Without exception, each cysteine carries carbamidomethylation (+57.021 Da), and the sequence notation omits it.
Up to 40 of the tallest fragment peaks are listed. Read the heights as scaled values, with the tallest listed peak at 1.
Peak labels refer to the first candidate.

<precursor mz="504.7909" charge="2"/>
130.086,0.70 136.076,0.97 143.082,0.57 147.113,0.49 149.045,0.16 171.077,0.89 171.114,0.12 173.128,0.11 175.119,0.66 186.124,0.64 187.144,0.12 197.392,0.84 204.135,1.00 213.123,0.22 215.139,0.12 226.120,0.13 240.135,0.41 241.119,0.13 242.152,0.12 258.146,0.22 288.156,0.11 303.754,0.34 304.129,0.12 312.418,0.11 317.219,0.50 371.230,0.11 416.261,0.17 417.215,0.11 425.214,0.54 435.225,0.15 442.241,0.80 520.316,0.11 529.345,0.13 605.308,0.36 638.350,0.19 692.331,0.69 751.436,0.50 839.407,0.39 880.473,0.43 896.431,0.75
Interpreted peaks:
ion	m/z
y1 +K	147.113
y2 +G	204.135
y3 +I	317.219
y6 +SSF	638.350
y7 +L	751.436
y8 +E	880.473
b2 +KE	258.146
b3 +L	371.230
y1-NH3	130.086
y2-H2O	186.124
b2-H2O	240.135
b2-NH3	241.119
LSS internal	288.156
LSSF internal	435.225
Rank 1: KELSSFIGK
Reliability: very strong
Elemental formula: C46H77N11O14
Mass error: +2.1 ppm
Share of listed intensity explained: 37%
Bond coverage: 6 of 8
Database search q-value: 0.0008
Protein match: Vitamin D-binding protein (GC, F6T0P6)
Location: 408-416
Taxon: Equus caballus
Measured neutral mass: 1007.567 Da

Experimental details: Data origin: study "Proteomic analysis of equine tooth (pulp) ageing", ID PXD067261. The sample material stems from Equus caballus. The sample: material: dental pulp of cheek tooth; extract: guanidine hydrochloride extract. Digest: trypsin. Measured on Q Exactive HF.